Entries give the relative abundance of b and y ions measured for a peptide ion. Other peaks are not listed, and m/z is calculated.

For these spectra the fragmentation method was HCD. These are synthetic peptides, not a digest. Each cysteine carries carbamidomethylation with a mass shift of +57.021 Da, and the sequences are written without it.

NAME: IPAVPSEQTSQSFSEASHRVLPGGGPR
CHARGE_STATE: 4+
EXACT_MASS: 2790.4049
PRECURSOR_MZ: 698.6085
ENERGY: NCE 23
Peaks
175.119/3 [y1]
211.144/9 [b2]
270.648/3 [y6++]
282.181/9 [b3]
381.250/26 [b4]
522.943/3 [y15+++]
523.304/3 [y10++]
540.289/9 [y6]
551.953/6 [y16+++]
566.820/6 [y11++]
594.640/6 [y17+++]
602.339/6 [y12++]
623.650/9 [y18+++]
657.333/6 [y19+++]
666.860/12 [y13++]
680.664/3 [b19+++]
710.376/35 [y14++]
713.687/6 [b20+++]
751.382/6 [b21+++]
783.910/29 [y15++]
804.395/100 [y23+++]
822.436/9 [b8]
827.426/47 [y16++]
837.418/9 [y24+++]
861.097/9 [y25+++]
891.456/21 [y17++]
893.448/12 [y26+++]
923.483/6 [b9]
934.972/12 [y18++]
985.496/9 [y19++]
END

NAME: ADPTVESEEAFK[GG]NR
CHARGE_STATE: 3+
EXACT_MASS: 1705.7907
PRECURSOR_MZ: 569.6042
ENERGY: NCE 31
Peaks
175.119/17 [y1]
187.071/53 [b2]
266.154/5 [y3++]
284.124/4 [b3]
289.162/48 [y2]
339.688/33 [y4++]
375.206/20 [y5++]
385.172/2 [b4]
439.728/5 [y6++]
504.249/5 [y7++]
531.300/97 [y3]
547.765/7 [y8++]
612.286/11 [y9++]
613.283/3 [b6]
661.820/13 [y10++]
678.368/100 [y4]
712.344/10 [y11++]
749.405/65 [y5]
760.871/52 [y12++]
878.448/35 [y6]
1007.490/12 [y7]
1094.522/30 [y8]
1223.565/21 [y9]
1322.634/8 [y10]
END

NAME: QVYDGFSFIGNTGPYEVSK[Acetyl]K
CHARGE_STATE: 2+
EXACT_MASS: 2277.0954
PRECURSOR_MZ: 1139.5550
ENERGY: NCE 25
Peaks
147.113/3 [y1]
228.134/13 [b2]
317.218/7 [y2]
391.198/7 [b3]
404.250/32 [y3]
503.319/16 [y4]
506.225/4 [b4]
632.361/7 [y5]
710.314/8 [b6]
797.346/7 [b7]
858.436/2 [y15++]
892.477/14 [y7]
944.415/13 [b8]
949.499/30 [y8]
1025.991/20 [y18++]
1050.547/18 [y9]
1057.499/24 [b9]
1114.520/3 [b10]
1164.589/13 [y10]
1221.611/100 [y11]
1228.563/2 [b11]
1329.611/3 [b12]
1334.695/35 [y12]
1481.763/20 [y13]
1568.796/30 [y14]
1715.864/3 [y15]
1772.885/11 [y16]
1887.912/6 [y17]
END

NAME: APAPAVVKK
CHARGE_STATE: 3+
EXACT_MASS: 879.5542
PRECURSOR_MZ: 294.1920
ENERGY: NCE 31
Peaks
147.113/30 [y1]
169.097/100 [b2]
187.642/6 [y3++]
240.134/20 [b3]
275.208/49 [y2]
321.221/86 [y6++]
337.187/52 [b4]
356.739/8 [y7++]
374.276/46 [y3]
473.345/20 [y4]
544.382/34 [y5]
641.434/34 [y6]
712.472/9 [y7]
END

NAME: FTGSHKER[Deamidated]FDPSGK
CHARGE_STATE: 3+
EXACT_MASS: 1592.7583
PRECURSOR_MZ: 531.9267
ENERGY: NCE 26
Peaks
147.113/3 [y1]
204.134/4 [y2]
249.123/30 [b2]
291.166/2 [y3]
325.661/3 [y6++]
388.219/100 [y4]
472.733/1 [b8++]
503.246/5 [y5]
530.236/7 [b5]
532.772/6 [y9++]
601.302/10 [y10++]
603.781/55 [b10++]
644.818/4 [y11++]
650.314/17 [y6]
673.328/86 [y12++]
723.852/35 [y13++]
936.442/3 [y8]
END